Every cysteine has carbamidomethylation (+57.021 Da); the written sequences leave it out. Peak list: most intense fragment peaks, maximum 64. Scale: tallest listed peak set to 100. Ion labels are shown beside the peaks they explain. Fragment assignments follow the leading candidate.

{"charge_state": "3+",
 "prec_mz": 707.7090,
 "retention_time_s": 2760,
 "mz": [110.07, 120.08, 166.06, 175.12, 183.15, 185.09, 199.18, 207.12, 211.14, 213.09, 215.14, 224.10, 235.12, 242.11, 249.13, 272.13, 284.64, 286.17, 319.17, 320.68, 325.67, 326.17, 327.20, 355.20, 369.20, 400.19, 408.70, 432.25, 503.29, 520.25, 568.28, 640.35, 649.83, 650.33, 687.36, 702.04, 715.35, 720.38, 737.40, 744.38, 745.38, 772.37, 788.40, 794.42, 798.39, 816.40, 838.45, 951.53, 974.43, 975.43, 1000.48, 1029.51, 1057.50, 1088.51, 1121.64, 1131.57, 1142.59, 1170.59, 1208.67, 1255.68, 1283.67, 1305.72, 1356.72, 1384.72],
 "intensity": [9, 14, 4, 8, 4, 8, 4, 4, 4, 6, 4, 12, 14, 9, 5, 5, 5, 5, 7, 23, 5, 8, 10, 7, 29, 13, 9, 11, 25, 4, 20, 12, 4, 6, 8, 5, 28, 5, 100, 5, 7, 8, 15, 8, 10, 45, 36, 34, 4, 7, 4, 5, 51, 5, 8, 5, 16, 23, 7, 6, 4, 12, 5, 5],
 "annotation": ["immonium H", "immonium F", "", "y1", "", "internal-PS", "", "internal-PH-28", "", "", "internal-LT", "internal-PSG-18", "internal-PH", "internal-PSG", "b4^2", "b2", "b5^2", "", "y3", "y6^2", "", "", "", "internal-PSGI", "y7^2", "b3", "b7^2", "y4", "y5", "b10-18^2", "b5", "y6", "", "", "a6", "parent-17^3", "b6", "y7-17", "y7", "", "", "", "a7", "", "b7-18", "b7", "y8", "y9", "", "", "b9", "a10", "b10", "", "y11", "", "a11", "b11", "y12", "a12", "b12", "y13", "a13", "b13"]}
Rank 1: RDQPAFTPSGILTPHALGSR
How sure: almost certain, 99%
Close rivals: n/a
Modifications: none | Theoretical neutral mass: 2120.1127 Da | Share of listed intensity explained: 87% | Organism: Homo sapiens | Measured neutral mass: 2120.105 Da | Order not fixed by the main ion series: R1-D2, G18-S19

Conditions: The sample was sourced from Homo sapiens. The sample: strain: HEK293; material: cells; extract: total proteome; method: SILAC labelling; fraction: 08. Proteins were proteolysed with trypsin. These are HCD spectra.